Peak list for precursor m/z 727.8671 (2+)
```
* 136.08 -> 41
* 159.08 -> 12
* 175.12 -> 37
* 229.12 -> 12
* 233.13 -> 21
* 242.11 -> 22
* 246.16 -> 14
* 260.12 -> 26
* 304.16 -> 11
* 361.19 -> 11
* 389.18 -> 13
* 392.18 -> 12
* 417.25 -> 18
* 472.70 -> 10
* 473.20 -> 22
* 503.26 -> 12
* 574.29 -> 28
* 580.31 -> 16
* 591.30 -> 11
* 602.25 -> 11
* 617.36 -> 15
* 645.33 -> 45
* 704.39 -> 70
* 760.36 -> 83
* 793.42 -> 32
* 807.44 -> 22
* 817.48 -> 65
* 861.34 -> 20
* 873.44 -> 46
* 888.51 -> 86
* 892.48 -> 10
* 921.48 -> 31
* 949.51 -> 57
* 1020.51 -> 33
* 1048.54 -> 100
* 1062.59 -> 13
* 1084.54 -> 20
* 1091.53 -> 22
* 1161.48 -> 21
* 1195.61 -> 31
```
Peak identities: y1 +R 175.12, y2 +E 304.16, y3 +L 417.25, y5 +TV 617.36, y6 +S 704.39, y7 +L 817.48, y8 +A 888.51, y9 +C(cam) 1048.54, y10 +F 1195.61, b2 +TG 159.08, b3 +T 260.12, b3-H2O 242.11, b4-H2O 389.18
Proposed peptide: TGTFC(cam)ALSTVLER
Probability correct: 0.99
Elemental formula: C62H103N17O21S; Calculated mass: 1453.7235 Da; Matched intensity: 43%; Backbone bonds with an ion: 10 of 12; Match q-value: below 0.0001; Taxon: Homo sapiens; Residues whose order the peaks leave open: T1-G2, T9-V10

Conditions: The origin of the sample is Homo sapiens. Sample conditions: material: retinal pigment epithelium, organelle-enriched fraction; clinical group: no AMD (Minnesota Grading System stage 1). Cleaved with trypsin. Acquisition instrument: Orbitrap Fusion Lumos.